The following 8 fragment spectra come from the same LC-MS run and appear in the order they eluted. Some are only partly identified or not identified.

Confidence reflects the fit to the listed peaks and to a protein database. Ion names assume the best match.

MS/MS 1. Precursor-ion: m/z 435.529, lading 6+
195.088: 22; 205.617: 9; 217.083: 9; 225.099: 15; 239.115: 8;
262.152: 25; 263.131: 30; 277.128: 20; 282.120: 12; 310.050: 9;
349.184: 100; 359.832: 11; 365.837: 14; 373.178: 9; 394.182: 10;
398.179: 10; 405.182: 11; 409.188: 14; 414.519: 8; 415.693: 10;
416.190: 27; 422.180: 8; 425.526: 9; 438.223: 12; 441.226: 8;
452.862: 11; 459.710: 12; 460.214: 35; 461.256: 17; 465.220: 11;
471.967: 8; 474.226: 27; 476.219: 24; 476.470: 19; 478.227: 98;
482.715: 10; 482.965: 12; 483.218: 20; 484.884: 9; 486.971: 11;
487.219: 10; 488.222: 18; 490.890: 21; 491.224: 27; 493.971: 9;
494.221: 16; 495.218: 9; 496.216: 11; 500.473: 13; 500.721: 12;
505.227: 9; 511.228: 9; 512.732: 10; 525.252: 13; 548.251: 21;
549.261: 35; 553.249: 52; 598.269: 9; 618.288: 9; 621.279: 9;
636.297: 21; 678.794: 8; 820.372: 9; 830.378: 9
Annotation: 195.088 -> int GH, 217.083 -> int ES, 225.099 -> int SH, 262.152 -> y2, 277.128 -> b5²⁺, 282.120 -> int GHS, 349.184 -> y3, 365.837 -> y11³⁺, 398.179 -> b4-H2O, 414.519 -> b11³⁺, 415.693 -> y8²⁺, 416.190 -> b4, 438.223 -> int GSRH, 452.862 -> b12³⁺, 460.214 -> y4-H2O, 478.227 -> y4, 488.222 -> b9²⁺, 512.732 -> y10²⁺, 525.252 -> a5, 548.251 -> y11²⁺, 549.261 -> y5, 553.249 -> b5, 618.288 -> y6-H2O, 621.279 -> b11²⁺, 636.297 -> y6, 678.794 -> b12²⁺, 820.372 -> b8-H2O, 830.378 -> y8
Putative IDs:
1) DGSRHPTSHHEDRAGHGHSAESSR picked at isotope +1 - fairly confident
Calculated monoisotopic mass: 2606.1467 Da

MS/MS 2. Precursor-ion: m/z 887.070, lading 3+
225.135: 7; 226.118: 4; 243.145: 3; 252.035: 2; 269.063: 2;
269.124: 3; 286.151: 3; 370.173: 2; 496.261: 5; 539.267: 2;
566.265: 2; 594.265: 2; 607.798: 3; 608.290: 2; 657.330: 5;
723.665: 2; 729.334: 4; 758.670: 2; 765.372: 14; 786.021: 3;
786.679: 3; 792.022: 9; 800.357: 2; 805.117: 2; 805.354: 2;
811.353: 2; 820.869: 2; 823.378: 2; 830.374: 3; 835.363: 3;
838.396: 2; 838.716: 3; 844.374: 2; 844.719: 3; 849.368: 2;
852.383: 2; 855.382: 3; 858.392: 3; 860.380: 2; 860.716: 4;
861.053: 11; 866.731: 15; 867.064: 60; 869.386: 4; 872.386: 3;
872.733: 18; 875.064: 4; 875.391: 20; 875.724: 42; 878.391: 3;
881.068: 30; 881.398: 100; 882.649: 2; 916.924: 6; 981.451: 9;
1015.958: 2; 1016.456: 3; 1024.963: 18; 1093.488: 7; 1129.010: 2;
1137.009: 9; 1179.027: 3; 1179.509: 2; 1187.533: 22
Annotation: 269.124 -> b2-NH3, 286.151 -> b2, 370.173 -> b3-NH3, 496.261 -> y4, 539.267 -> y10²⁺, 594.265 -> b5-NH3, 607.798 -> y11²⁺, 657.330 -> y12²⁺, 765.372 -> y14²⁺, 792.022 -> y22³⁺, 835.363 -> b15²⁺, 881.068 -> p-H2O³⁺, 881.398 -> p-NH3³⁺, 916.924 -> y17²⁺, 981.451 -> y18²⁺, 1015.958 -> y19-H2O²⁺, 1016.456 -> y19-NH3²⁺, 1024.963 -> y19²⁺, 1093.488 -> y20²⁺, 1137.009 -> y21²⁺, 1179.027 -> y22-NH3²⁺, 1187.533 -> y22²⁺
Putative IDs:
1) Q(+0.98)RTSHSESTDSEVHSGGSHRPHSR - fairly confident
Calculated monoisotopic mass: 2658.1879 Da

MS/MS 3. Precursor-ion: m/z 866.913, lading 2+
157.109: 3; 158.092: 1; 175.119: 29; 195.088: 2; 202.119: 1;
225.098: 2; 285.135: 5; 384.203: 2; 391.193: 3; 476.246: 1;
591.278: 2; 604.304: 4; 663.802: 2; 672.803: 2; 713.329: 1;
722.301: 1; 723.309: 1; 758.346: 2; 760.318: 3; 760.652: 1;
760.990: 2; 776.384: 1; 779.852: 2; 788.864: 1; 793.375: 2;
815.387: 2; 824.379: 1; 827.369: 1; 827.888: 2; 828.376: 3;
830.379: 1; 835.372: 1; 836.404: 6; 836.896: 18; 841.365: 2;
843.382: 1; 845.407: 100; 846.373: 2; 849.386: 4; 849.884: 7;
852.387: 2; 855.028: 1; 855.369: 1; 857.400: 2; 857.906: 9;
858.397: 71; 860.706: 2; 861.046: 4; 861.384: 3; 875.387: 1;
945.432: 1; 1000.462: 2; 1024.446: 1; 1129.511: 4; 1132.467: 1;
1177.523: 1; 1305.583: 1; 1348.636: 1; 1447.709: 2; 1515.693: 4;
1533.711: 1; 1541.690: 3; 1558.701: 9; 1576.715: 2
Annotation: 157.109 -> y1-H2O, 158.092 -> y1-NH3, 175.119 -> y1, 476.246 -> y4, 604.304 -> y5, 663.802 -> b12-H2O²⁺, 672.803 -> b12²⁺, 713.329 -> b13-H2O²⁺, 779.852 -> b14²⁺, 788.864 -> y14²⁺, 845.407 -> b8-H2O, 852.387 -> y7-H2O, 857.906 -> p-H2O²⁺, 858.397 -> p-NH3²⁺, 1000.462 -> b9, 1129.511 -> b10, 1177.523 -> y10, 1305.583 -> y11, 1558.701 -> b14, 1576.715 -> y14
Putative IDs:
1) RGGR(+0.98)QGSYHEQSVDR - doubtful
2) RGGRQ(+0.98)GSYHEQSVDR - doubtful
Too few site-determining ions to place the modification firmly.

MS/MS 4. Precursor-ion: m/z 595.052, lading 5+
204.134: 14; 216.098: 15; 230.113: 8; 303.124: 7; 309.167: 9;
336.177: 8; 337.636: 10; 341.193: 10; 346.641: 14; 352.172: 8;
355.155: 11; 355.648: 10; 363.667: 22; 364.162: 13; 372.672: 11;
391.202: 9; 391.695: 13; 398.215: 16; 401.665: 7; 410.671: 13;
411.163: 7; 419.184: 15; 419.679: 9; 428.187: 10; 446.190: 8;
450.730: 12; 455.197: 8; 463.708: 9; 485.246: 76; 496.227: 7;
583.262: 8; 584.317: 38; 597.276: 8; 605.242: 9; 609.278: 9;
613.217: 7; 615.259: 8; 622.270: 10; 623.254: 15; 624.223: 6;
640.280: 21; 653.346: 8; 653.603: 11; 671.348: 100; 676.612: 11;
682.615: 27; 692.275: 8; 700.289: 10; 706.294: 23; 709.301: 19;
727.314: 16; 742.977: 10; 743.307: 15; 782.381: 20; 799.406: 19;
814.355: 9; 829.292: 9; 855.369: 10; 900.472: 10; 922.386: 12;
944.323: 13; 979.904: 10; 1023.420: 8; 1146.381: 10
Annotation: 204.134 -> y2, 216.098 -> int SQ, 230.113 -> int TQ, 336.177 -> y7²⁺, 341.193 -> y3, 355.155 -> b8-NH3²⁺, 363.667 -> b8²⁺, 391.202 -> y8-H2O²⁺, 391.695 -> y8-NH3²⁺, 398.215 -> y4, 411.163 -> int SEGH, 419.184 -> b9-NH3²⁺, 450.730 -> y9²⁺, 485.246 -> y5, 584.317 -> y6, 609.278 -> y12²⁺, 615.259 -> y18³⁺, 622.270 -> b7-NH3, 653.346 -> y7-H2O, 653.603 -> y19³⁺, 671.348 -> y7, 682.615 -> y20³⁺, 692.275 -> b15-NH3²⁺, 706.294 -> y21³⁺, 709.301 -> b8-NH3, 782.381 -> y8-NH3, 799.406 -> y8, 814.355 -> y16²⁺, 922.386 -> y18²⁺, 979.904 -> y19²⁺, 1023.420 -> y20²⁺
Putative IDs:
1) GHRGSSGSQASDSEGHSEN(+0.98)SDTQSVSGHGK picked at isotope +1 - fairly confident
2) GHRGSSGSQ(+0.98)ASDSEGHSENSDTQSVSGHGK picked at isotope +1 - doubtful
Calculated monoisotopic mass: 2969.2368 Da

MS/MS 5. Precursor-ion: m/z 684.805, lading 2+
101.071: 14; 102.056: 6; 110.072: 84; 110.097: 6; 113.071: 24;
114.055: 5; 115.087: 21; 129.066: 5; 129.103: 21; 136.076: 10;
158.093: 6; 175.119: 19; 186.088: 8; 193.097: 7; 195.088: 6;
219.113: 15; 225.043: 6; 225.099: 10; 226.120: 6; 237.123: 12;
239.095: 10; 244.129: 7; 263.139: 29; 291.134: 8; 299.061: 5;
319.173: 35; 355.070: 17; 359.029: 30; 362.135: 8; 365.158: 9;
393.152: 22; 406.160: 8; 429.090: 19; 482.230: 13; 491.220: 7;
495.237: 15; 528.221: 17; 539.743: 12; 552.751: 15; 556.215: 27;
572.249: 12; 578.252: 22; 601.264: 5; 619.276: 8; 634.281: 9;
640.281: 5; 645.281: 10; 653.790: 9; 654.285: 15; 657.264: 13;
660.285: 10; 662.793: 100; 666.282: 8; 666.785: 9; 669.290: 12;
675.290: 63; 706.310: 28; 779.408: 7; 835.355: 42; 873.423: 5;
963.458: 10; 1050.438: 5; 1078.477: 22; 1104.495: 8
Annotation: 101.071 -> immonium Q, 102.056 -> immonium E, 136.076 -> immonium Y, 158.093 -> y1-NH3, 175.119 -> y1, 263.139 -> a2, 291.134 -> b2, 319.173 -> y3, 406.160 -> b3, 482.230 -> y9²⁺, 491.220 -> y5, 539.743 -> y10²⁺, 578.252 -> y6, 706.310 -> y7, 835.355 -> y8, 963.458 -> y9, 1050.438 -> b9, 1078.477 -> y10
Putative IDs:
1) (+26.02)-TYDKEQSGDGSR - doubtful

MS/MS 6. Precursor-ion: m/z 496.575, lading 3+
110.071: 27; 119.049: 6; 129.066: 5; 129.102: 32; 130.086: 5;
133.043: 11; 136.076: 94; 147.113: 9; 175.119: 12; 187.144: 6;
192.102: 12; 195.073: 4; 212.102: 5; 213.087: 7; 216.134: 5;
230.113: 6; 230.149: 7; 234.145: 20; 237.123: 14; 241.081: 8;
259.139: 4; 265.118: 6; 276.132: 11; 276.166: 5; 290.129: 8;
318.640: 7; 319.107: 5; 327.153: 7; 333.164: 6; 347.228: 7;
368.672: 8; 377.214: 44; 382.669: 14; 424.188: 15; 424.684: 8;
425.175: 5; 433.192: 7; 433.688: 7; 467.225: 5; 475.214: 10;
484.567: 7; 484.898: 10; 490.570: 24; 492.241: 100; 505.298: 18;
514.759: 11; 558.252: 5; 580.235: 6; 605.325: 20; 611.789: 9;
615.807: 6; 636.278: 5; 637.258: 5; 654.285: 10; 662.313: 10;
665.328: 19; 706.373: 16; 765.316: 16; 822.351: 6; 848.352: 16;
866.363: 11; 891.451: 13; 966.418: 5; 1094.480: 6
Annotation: 110.071 -> immonium H, 175.119 -> y1, 230.113 -> a2, 241.081 -> b2-NH3, 259.139 -> y2-NH3, 276.166 -> y2, 290.129 -> b5-H2O²⁺, 318.640 -> b6-H2O²⁺, 377.214 -> y3, 382.669 -> b7-H2O²⁺, 433.192 -> b8-H2O²⁺, 433.688 -> b8-NH3²⁺, 475.214 -> y4-NH3, 490.570 -> p-H2O³⁺, 492.241 -> y4, 514.759 -> y9²⁺, 580.235 -> b5-NH3, 605.325 -> y5, 615.807 -> y11²⁺, 636.278 -> b6-H2O, 637.258 -> b6-NH3, 654.285 -> b6, 706.373 -> y6, 765.316 -> b7-NH3, 866.363 -> b8-NH3, 891.451 -> y8, 1094.480 -> b10-NH3
Putative IDs:
1) QETTHGQTIN(+0.98)TTR - confident
Calculated monoisotopic mass: 1486.7012 Da

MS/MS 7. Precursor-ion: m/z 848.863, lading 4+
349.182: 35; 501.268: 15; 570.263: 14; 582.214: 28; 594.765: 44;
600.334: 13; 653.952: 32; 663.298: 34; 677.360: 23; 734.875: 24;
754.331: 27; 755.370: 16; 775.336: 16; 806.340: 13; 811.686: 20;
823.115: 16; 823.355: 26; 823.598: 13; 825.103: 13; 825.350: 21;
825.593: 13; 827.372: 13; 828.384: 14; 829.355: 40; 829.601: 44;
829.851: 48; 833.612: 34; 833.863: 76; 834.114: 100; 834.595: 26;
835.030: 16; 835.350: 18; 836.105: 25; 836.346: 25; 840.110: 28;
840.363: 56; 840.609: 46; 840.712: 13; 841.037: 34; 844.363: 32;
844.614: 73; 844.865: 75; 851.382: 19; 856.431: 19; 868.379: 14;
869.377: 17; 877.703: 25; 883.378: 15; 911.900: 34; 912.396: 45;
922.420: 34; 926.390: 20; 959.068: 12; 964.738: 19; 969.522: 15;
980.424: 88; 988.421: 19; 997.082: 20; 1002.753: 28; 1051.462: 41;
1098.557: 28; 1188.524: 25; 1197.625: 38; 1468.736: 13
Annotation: 349.182 -> y3, 594.765 -> y11²⁺, 653.952 -> y17³⁺, 663.298 -> y6, 775.336 -> y14²⁺, 840.363 -> y23³⁺, 844.363 -> p-NH3⁴⁺, 844.614 -> p-NH3⁴⁺ isotope, 844.865 -> p-NH3⁴⁺ 2nd isotope, 851.382 -> y8, 868.379 -> y15²⁺, 911.900 -> y16²⁺, 912.396 -> y16²⁺ isotope, 922.420 -> y9, 980.424 -> y17²⁺, 1002.753 -> y27³⁺, 1051.462 -> y10, 1188.524 -> y11
Putative IDs:
1) QTRN(+0.98)DEQSGDGSRHSWSHHHEASTQADSSR picked at isotope +1 - tentative
2) Q(+0.98)TRNDEQSGDGSRHSWSHHHEASTQADSSR picked at isotope +1 - doubtful
3) QTRNDEQ(+0.98)SGDGSRHSWSHHHEASTQADSSR picked at isotope +1 - doubtful
4) QTRNDEQSGDGSRHSWSHHHEASTQADSSR picked at isotope +2 - doubtful
Either deamidation, or the instrument picked a heavier isotope.

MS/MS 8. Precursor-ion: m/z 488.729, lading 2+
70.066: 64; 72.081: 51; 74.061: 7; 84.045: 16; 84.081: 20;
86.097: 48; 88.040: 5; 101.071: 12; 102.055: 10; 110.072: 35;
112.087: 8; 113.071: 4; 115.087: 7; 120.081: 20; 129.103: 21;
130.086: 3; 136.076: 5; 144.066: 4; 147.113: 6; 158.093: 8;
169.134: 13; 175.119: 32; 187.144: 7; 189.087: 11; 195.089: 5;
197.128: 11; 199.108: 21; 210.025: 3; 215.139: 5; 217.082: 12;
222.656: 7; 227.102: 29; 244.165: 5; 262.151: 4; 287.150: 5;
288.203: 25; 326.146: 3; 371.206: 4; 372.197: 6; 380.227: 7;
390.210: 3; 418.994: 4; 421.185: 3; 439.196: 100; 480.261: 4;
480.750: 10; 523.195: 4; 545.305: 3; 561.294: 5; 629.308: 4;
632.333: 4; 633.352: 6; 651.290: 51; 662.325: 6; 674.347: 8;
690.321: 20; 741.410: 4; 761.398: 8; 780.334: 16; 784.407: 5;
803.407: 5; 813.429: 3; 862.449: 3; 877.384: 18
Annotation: 70.066 -> immonium P, 72.081 -> immonium V, 84.045 -> immonium Q-NH3, 84.081 -> immonium K-NH3, 101.071 -> immonium Q, 129.103 -> y1-H2O, 130.086 -> y1-NH3, 147.113 -> y1, 169.134 -> a2, 197.128 -> b2, 244.165 -> y2, 439.196 -> y7²⁺, 629.308 -> y5, 780.334 -> y6, 877.384 -> y7
Putative IDs:
1) VPEPC(+57.02)QPK with a sodium ion in place of a proton (+21.982 Da); the site is not settled - fairly confident

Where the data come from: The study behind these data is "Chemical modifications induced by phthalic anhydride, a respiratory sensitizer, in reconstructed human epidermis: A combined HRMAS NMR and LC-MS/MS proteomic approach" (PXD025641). Sample: Homo sapiens. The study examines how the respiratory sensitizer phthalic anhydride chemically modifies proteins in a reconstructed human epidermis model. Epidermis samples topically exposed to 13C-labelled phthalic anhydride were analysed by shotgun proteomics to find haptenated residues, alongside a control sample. The sample: material: reconstructed human epidermis. Cleaved with trypsin. Spectrometer: Q Exactive HF.